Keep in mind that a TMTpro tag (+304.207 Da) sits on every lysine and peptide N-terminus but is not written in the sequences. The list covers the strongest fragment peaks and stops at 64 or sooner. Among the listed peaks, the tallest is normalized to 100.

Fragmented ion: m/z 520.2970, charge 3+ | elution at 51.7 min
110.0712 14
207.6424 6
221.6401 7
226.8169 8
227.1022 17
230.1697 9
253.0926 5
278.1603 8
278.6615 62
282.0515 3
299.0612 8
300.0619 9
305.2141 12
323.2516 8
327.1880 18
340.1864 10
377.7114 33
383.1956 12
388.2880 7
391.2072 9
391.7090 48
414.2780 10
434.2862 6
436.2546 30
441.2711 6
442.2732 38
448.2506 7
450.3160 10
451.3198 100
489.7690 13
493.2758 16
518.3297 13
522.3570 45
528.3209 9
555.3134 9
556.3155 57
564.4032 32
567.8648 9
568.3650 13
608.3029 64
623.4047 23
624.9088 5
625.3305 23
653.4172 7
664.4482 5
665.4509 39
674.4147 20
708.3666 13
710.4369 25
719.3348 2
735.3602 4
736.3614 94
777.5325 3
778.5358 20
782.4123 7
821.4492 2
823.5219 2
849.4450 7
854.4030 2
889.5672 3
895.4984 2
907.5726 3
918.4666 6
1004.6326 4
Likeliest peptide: MGDQLSTAK (high, 99%)
Chemical formula: C54[13C]14H117N13[15N]4O21S; Calculated mass: 1557.8682 Da; Intensity explained: 39%; Bonds covered: 8 of 8; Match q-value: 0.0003; Stretches of unproven order: none
Explained peaks:
451.3198	y1
736.3614	b4
608.3029	b3
522.3570	y2
436.2546	b1
710.4369	y4
623.4047	y3
493.2758	b2
708.3666	a4
305.2141	intact tag
849.4450	b5
918.4666	b6-H2O
719.3348	b4-NH3
821.4492	a5
823.5219	y5

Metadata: Digested with trypsin. The mass spectrometer used for acquisition was Orbitrap Fusion Lumos.